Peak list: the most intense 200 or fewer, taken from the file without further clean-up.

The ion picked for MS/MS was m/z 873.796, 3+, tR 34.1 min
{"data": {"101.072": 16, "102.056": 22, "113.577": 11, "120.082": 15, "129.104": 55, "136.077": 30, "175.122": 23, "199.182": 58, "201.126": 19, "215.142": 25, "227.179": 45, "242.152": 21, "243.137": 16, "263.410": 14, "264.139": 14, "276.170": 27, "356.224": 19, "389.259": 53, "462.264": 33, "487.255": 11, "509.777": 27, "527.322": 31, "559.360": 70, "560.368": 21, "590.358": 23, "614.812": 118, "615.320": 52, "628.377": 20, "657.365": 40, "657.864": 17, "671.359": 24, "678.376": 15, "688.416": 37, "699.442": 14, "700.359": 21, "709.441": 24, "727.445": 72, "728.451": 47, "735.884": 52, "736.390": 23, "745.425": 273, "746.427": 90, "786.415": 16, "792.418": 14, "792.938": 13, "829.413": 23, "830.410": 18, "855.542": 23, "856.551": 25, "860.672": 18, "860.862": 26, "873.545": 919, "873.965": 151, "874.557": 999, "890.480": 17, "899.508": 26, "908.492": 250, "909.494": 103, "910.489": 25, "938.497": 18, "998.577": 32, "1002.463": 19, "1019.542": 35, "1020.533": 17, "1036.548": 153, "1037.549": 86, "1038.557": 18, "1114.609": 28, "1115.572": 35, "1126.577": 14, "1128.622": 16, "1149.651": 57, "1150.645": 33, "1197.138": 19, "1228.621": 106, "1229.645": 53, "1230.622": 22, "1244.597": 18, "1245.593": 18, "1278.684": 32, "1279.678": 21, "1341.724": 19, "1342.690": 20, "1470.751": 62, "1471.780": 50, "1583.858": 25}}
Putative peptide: LLEASQKEVDDIEIQYGEGIITR
Probability correct: 99%
PTMs: none
Monoisotopic mass: 2618.3439 Da
Share of listed intensity explained: 41%
Bonds covered: 15 of 22
Peak assignments: imm Q (101.072), imm E (102.056), imm Y (136.077), y(1) (175.122), a(2) (199.182), internal IT (215.142), b(2) (227.179), internal IQ (242.152), internal LE (243.137), y(2) (276.170), b(3) (356.224), y(3) (389.259), y(9)-H2O^2+ (509.777), y(5) (559.360), y(5) iso1 (560.368), b(11)^2+ (614.812), b(12)^2+ (671.359), y(6) (688.416), b(13)^2+ (735.884), b(13)^2+ iso1 (736.390), y(7) (745.425), y(7) iso1 (746.427), b(14)^2+ (792.418), y(8)-H2O (890.480), b(8) (899.508), y(8) (908.492), y(8) iso1 (909.494), y(8) iso2 (910.489), b(9) (998.577), y(9)-NH3 (1019.542), y(9) (1036.548), y(9) iso1 (1037.549), y(9) iso2 (1038.557), y(10) (1149.651), y(10) iso1 (1150.645), b(11) (1228.621), y(11) (1278.684), y(11) iso1 (1279.678), b(12) (1341.724), b(13) (1470.751), b(14) (1583.858)

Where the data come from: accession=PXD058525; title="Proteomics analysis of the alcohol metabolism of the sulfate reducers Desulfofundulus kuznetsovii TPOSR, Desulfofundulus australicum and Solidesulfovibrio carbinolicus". Sample details: material: cells; genotype: wild type; treatment: electron donor: ethanol; dose: 20 mM; medium: sulfate basal medium with cobalt and vitamin B12; time: mid-exponential phase. Proteins were digested with trypsin. Acquisition details: instrument Orbitrap Exploris 480, fragmentation HCD.